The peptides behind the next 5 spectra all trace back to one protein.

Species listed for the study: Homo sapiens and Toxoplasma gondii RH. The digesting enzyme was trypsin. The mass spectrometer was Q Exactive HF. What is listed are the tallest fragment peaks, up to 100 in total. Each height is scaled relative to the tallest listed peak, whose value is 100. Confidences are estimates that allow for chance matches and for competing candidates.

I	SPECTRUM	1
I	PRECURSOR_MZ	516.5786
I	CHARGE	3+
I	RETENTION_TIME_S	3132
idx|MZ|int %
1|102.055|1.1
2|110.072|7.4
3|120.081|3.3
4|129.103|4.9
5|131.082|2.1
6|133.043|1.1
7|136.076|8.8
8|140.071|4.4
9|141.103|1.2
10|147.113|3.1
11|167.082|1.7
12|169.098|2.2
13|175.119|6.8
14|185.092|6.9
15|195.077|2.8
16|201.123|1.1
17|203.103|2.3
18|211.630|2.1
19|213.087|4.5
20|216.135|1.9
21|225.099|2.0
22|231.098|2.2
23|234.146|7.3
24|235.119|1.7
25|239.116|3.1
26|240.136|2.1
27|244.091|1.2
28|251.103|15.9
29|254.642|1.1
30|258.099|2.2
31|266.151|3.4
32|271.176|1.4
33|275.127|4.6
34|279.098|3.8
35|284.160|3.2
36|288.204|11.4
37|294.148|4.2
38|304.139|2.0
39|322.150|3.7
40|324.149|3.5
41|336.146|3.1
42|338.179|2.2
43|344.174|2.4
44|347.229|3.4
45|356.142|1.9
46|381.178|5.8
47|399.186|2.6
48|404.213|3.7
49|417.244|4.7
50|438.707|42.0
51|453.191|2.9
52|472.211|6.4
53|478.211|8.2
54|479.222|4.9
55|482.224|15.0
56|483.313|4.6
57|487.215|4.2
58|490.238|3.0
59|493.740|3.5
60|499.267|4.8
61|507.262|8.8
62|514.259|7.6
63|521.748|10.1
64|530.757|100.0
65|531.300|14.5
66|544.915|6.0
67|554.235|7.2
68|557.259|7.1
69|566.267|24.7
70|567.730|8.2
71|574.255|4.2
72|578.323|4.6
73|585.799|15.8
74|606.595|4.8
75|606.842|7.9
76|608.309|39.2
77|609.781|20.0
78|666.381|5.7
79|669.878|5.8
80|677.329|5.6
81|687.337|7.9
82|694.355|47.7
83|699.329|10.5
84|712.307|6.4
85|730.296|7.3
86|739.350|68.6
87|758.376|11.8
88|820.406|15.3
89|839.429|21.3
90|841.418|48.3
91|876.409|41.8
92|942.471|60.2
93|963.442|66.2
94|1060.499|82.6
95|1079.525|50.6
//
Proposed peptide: ETVSAPSHMTC(cam)LSK [0.99]
Marked peaks: 147.113: y1 +K, 234.146: y2 +S, 347.229: y3 +L, 507.262: y4 +C(cam), 608.309: y5 +T, 739.350: y6 +M, 876.409: y7 +H, 438.707: y7++, 963.442: y8 +S, 482.224: y8++, 1060.499: y9 +P, 566.267: y10++ +A, 609.781: y11++ +S, 231.098: b2 +ET, 129.103: y1-H2O, 216.135: y2-H2O, 490.238: y4-NH3, 521.748: y9-H2O++, 557.259: y10-H2O++, 213.087: b2-H2O, 399.186: b4-H2O, 102.055: a1, 203.103: a2, 141.103: internal AP-CO, 167.082: internal PS-H2O, 169.098: internal AP, 185.092: internal PS, 201.123: internal TV, 225.099: internal SH, 304.139: internal PSH-H2O, 322.150: internal PSH, 356.142: internal SHM, 453.191: internal PSHM, 110.072: imm(H), 133.043: imm(C(cam))

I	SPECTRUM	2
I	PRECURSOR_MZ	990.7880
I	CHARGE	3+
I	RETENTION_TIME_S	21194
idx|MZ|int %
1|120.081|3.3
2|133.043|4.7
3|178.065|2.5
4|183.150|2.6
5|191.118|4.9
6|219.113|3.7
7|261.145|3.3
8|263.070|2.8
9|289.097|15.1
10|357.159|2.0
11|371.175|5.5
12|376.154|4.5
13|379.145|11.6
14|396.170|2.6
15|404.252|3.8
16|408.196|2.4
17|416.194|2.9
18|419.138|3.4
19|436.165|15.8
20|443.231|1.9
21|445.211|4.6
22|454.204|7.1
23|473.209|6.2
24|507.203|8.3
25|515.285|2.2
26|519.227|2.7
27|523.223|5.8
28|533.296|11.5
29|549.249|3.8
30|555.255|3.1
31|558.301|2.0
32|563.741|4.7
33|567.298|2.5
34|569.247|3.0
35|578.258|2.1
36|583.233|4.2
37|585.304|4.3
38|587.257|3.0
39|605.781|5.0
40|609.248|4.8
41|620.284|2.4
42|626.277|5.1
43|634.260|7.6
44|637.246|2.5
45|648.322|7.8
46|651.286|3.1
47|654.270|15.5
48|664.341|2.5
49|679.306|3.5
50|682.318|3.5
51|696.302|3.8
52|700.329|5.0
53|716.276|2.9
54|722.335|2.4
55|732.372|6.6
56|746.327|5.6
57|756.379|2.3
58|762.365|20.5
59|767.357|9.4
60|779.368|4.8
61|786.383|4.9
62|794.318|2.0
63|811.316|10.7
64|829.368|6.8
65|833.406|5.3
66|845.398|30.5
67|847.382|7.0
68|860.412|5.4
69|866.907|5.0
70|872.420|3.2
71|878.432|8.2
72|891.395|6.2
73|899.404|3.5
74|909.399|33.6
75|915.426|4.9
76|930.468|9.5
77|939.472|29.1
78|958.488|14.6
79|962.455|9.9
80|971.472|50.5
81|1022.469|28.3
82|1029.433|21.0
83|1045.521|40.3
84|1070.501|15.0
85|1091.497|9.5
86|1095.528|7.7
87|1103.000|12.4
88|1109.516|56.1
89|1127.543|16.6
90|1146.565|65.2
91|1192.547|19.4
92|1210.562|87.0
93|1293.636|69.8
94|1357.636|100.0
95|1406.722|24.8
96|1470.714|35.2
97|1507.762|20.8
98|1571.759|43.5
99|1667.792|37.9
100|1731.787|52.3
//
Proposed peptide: AFC(cam)QFIM(ox)DPIC(cam)TLFTSIM(ox)NDEKEK [0.99]
Marked peaks: 404.252: y3 +KEK, 533.296: y4 +E, 648.322: y5 +D, 762.365: y6 +N, 909.399: y7 +M(ox), 1022.469: y8 +I, 1109.516: y9 +S, 555.255: y9++, 1210.562: y10 +T, 605.781: y10++, 1357.636: y11 +F, 1470.714: y12 +L, 1571.759: y13 +T, 786.383: y13++, 1731.787: y14 +C(cam), 971.472: y16++ +PI, 219.113: b2 +AF, 379.145: b3 +C(cam), 507.203: b4 +Q, 654.270: b5 +F, 767.357: b6 +I, 1029.433: b8 +M(ox)D, 515.285: y4-H2O, 845.398: y7-CH4SO, 891.395: y7-H2O, 958.488: y8-CH4SO, 1045.521: y9-CH4SO, 1091.497: y9-H2O, 1146.565: y10-CH4SO, 1192.547: y10-H2O, 1293.636: y11-CH4SO, 1406.722: y12-CH4SO, 1507.762: y13-CH4SO, 1667.792: y14-CH4SO, 939.472: y16-CH4SO++, 962.455: y16-H2O++, 637.246: b5-NH3, 191.118: a2, 626.277: a5, 263.070: internal M(ox)D, 289.097: internal C(cam)Q, 371.175: internal PIC(cam), 376.154: internal IM(ox)D, 408.196: internal FIM(ox), 436.165: internal FC(cam)Q, 473.209: internal IM(ox)DP, 523.223: internal FIM(ox)D, 549.249: internal C(cam)QFI, 583.233: internal FC(cam)QF, 585.304: internal PIC(cam)TL, 732.372: internal PIC(cam)TLF, 120.081: imm(F), 133.043: imm(C(cam))

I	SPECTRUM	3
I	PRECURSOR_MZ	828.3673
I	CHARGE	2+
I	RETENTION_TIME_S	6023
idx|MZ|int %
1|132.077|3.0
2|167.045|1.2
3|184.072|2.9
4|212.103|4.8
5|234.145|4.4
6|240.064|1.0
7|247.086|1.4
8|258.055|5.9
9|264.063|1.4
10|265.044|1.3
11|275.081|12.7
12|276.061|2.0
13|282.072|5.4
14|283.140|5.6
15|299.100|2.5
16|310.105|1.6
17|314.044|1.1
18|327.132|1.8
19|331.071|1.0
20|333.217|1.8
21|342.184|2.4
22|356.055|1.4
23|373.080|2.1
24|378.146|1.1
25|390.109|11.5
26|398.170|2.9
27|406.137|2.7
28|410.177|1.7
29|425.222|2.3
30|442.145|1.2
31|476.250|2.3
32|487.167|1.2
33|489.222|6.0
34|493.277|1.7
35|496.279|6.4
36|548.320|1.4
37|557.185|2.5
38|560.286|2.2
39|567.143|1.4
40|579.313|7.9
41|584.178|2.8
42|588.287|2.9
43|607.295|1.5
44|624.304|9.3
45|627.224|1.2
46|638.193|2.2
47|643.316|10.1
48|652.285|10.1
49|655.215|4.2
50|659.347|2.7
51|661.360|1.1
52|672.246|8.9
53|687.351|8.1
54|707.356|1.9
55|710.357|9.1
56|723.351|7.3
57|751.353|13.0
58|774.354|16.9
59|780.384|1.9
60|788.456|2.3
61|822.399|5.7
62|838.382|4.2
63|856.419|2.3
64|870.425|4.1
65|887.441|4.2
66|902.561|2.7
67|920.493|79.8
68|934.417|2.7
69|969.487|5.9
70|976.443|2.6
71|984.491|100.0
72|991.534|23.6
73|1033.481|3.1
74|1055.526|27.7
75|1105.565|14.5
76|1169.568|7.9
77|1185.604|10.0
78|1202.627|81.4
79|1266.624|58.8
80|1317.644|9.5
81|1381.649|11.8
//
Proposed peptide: NC(cam)DPNAPLMM(ox)YVSK [0.98]
Marked peaks: 234.145: y2 +SK, 333.217: y3 +V, 496.279: y4 +Y, 643.316: y5 +M(ox), 774.354: y6 +M, 887.441: y7 +L, 984.491: y8 +P, 1055.526: y9 +A, 1169.568: y10 +N, 1266.624: y11 +P, 1381.649: y12 +D, 275.081: b2 +NC(cam), 390.109: b3 +D, 487.167: b4 +P, 672.246: b6 +NA, 579.313: y5-CH4SO, 710.357: y6-CH4SO, 870.425: y7-NH3, 920.493: y8-CH4SO, 991.534: y9-CH4SO, 1202.627: y11-CH4SO, 258.055: b2-NH3, 373.080: b3-NH3, 584.178: b5-NH3, 655.215: b6-NH3, 247.086: a2, 212.103: internal PN, 283.140: internal PNA, 327.132: internal DPN, 342.184: internal PLM, 398.170: internal DPNA, 410.177: internal M(ox)YV, 442.145: internal MM(ox)Y, 489.222: internal PLMM(ox), 493.277: internal PNAPL, 652.285: internal PLMM(ox)Y, 751.353: internal PLMM(ox)YV

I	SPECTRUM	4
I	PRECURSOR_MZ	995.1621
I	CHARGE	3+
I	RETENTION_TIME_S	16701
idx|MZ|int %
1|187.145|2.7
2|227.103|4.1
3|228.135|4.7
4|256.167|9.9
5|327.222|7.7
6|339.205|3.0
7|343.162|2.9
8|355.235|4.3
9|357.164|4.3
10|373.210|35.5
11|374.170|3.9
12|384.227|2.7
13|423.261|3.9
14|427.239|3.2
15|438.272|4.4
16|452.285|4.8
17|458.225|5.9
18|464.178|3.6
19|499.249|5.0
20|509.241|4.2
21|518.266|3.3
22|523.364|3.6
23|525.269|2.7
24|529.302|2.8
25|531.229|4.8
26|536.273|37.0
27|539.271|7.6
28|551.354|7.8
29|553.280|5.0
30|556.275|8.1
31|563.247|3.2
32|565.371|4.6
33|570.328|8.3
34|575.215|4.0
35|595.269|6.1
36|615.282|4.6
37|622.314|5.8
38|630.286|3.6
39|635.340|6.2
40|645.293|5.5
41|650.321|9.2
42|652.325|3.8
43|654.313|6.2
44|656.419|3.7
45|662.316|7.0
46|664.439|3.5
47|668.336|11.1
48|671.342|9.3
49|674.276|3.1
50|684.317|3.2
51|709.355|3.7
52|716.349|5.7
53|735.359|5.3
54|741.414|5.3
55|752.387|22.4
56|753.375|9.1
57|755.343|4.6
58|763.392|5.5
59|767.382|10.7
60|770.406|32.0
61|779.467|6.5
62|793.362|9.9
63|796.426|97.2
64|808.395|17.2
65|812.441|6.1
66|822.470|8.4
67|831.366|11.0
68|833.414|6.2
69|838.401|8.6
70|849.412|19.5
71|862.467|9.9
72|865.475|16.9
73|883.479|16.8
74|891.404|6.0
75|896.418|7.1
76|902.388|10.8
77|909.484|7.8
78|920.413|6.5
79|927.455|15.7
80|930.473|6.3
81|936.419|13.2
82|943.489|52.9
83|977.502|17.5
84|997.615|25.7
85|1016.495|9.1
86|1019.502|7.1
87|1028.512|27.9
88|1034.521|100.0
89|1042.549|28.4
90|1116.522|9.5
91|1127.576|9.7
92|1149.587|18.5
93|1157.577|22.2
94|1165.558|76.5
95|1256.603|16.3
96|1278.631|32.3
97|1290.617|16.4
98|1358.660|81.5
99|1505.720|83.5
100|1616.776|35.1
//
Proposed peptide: TIENVNVIISTYNDELMGDVQVYPEK [0.99]
Marked peaks: 373.210: y3 +PEK, 536.273: y4 +Y, 635.340: y5 +V, 763.392: y6 +Q, 862.467: y7 +V, 977.502: y8 +D, 1034.521: y9 +G, 1165.558: y10 +M, 1278.631: y11 +L, 458.225: b4, 671.342: b6 +VN, 770.406: b7 +V, 883.479: b8 +I, 518.266: y4-H2O, 1016.495: y9-H2O, 891.404: y15-H2O++, 654.313: b6-NH3, 752.387: b7-H2O, 753.375: b7-NH3, 865.475: b8-H2O, 187.145: a2, 343.162: internal ENV
Likely interfering peptide: VGVVQFSNDVFPEFYLK, 2+, precursor 994.52. Ions: 256.167: b3, 355.235: b4, 423.261: y3, 570.328: y4, 796.426: y6, 943.489: y7, 1358.660: y11

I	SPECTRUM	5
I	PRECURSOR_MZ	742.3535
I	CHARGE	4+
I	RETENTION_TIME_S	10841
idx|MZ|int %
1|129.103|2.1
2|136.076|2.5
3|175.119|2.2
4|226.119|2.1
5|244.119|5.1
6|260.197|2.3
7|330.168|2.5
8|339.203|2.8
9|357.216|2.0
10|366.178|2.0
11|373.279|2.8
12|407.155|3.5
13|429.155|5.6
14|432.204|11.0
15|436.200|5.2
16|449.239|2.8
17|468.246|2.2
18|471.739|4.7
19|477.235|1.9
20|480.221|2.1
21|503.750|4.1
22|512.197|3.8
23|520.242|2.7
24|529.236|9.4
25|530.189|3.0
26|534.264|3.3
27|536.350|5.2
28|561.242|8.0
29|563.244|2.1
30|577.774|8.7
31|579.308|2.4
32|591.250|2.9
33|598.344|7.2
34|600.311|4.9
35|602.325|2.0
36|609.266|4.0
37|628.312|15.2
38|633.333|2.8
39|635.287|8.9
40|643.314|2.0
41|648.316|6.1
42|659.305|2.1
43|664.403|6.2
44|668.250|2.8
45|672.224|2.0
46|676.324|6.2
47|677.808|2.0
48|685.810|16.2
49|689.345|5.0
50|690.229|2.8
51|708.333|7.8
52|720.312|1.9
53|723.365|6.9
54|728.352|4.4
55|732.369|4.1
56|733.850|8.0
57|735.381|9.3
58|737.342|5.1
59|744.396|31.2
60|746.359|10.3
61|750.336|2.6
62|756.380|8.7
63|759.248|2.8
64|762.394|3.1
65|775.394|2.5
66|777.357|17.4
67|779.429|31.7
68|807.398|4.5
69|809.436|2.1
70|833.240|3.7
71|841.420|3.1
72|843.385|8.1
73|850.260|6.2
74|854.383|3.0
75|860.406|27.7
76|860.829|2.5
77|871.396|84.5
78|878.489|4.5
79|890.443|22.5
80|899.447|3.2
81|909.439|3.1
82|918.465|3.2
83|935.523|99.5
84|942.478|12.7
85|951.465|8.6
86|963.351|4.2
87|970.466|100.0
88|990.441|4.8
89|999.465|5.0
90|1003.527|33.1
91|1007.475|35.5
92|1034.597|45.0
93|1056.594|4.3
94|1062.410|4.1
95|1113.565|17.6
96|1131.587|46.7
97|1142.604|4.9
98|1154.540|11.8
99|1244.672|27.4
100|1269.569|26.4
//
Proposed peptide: YVEHVQDVPC(cam)GNTC(cam)C(cam)LVGVDQYLLK [0.99]
Marked peaks: 260.197: y2 +LK, 373.279: y3 +L, 536.350: y4 +Y, 664.403: y5 +Q, 779.429: y6 +D, 878.489: y7 +V, 935.523: y8 +G, 1034.597: y9 +V, 529.236: b4, 628.312: b5 +V, 756.380: b6 +Q, 871.396: b7 +D, 436.200: b7++, 970.466: b8 +V, 534.264: b9++ +P, 750.336: b13++, 129.103: y1-H2O, 762.394: y6-NH3, 990.441: y17-NH3++, 854.383: b7-NH3, 600.311: a5, 366.178: internal VEH, 407.155: internal DQY, 429.155: internal PC(cam)GN, 480.221: internal HVQD, 520.242: internal DQYL, 136.076: imm(Y)

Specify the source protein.
Elongation factor 2, putative (BN1205_043820, B6KID3, Toxoplasma gondii).

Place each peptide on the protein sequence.
TIENVNVIISTYNDELMGDVQVYPEK (175-200), AFCQFIMDPICTLFTSIMNDEKEK (262-285), NCDPNAPLMMYVSK (361-374), YVEHVQDVPCGNTCCLVGVDQYLLK (431-455), ETVSAPSHMTCLSK (555-568).

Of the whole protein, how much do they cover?
12%, that is 103 of 832 residues.